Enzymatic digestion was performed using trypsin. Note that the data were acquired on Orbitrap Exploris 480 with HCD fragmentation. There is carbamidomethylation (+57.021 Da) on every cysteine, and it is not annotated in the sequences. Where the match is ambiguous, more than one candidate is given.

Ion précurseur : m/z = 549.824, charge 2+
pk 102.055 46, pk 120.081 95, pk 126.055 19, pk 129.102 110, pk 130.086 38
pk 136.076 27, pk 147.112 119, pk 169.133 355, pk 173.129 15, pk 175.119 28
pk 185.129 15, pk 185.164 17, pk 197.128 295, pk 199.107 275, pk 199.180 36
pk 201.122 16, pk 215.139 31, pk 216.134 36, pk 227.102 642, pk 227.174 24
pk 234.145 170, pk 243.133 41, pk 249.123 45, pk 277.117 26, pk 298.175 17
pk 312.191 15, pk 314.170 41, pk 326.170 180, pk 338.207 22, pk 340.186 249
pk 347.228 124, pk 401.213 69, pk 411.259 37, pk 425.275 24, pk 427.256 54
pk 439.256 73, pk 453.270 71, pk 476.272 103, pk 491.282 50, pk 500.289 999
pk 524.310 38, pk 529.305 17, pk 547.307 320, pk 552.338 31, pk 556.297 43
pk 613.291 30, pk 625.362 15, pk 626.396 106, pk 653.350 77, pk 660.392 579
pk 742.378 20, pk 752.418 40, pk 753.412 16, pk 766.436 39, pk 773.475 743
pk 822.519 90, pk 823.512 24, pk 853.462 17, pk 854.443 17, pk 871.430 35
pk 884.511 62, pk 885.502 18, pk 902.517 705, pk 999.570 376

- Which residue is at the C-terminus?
  K, lysine.

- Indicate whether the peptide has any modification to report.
  Modifications to report: none.

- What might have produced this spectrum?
  - VPEIIAELSK (99%)

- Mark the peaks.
  102.055 = imm. E; 129.102 = y1-H2O; 130.086 = y1-NH3; 147.112 = y1; 169.133 = a2; 173.129 = internal-LS-CO; 185.129 = internal-IA; 197.128 = b2; 199.107 = internal-PE-CO; 199.180 = internal-II-CO; 201.122 = internal-LS; 215.139 = internal-EI-CO; 216.134 = y2-H2O; 227.102 = internal-PE; 227.174 = internal-II; 234.145 = y2; 243.133 = internal-EI; 298.175 = a3; 314.170 = internal-IAE; 326.170 = b3; 340.186 = internal-PEI; 347.228 = y3; 411.259 = a4; 427.256 = internal-EIIA; 439.256 = b4; 453.270 = internal-PEII; 476.272 = y4; 491.282 = y9-H2O++; 500.289 = y9++; 524.310 = internal-PEIIA; 547.307 = y5; 552.338 = b5; 653.350 = internal-PEIIAE; 660.392 = y6; 752.418 = b7; 773.475 = y7; 884.511 = y8-H2O; 902.517 = y8; 999.570 = y9

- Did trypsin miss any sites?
  It has none.